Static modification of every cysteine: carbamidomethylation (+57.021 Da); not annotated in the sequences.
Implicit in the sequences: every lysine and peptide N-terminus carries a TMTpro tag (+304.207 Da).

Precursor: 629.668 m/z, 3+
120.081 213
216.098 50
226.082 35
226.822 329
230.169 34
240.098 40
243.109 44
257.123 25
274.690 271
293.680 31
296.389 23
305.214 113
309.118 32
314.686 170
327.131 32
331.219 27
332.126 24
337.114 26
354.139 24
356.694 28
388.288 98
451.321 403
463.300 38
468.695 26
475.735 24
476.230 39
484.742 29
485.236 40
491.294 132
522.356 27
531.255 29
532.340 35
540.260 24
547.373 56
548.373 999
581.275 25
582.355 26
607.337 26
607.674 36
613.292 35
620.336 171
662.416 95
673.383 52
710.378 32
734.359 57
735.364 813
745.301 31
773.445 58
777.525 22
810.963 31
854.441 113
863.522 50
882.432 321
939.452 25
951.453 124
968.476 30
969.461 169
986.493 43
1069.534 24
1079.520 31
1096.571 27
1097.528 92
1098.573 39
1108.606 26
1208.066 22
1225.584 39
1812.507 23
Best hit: WEDFSQQNPK, firm, 99%
Formula: C73[13C]14H129N17[15N]4O25
Calculated mass: 1885.9820 Da
Share of listed intensity explained: 69%
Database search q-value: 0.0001
Protein match: Thiosulfate sulfurtransferase (sseA, Q6MKQ0)
Location: 67-76
Organism: Bdellovibrio bacteriovorus
Neutral mass: 1885.982 Da
Residues the ladder does not order: none
Explained peaks: 548.373 (y2), 735.364 (b3), 451.321 (y1), 882.432 (b4), 274.690 (y2++), 120.081 (Imm-F), 620.336 (b2), 969.461 (b5), 491.294 (b1), 951.453 (b5-H2O), 854.441 (a4), 305.214 (whole tag), 662.416 (y3), 1097.528 (b6), 773.445 (y4-NH3), 216.098 (int SQ), 243.109 (int QN), 1225.584 (b7), 463.300 (a1), 1079.520 (b6-H2O), 257.123 (int QQ), 1069.534 (a6)

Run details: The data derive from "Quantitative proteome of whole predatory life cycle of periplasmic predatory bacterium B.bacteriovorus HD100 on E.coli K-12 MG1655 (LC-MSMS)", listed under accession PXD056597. The sample was prepared from Bdellovibrio bacteriovorus HD100. Recorded for this sample: strain: HD100 and K-12 MG1655; material: cell pellet; genotype: wild type; medium: Ca/HEPES buffer. The protease used was trypsin. MS instrument: Orbitrap Fusion Lumos.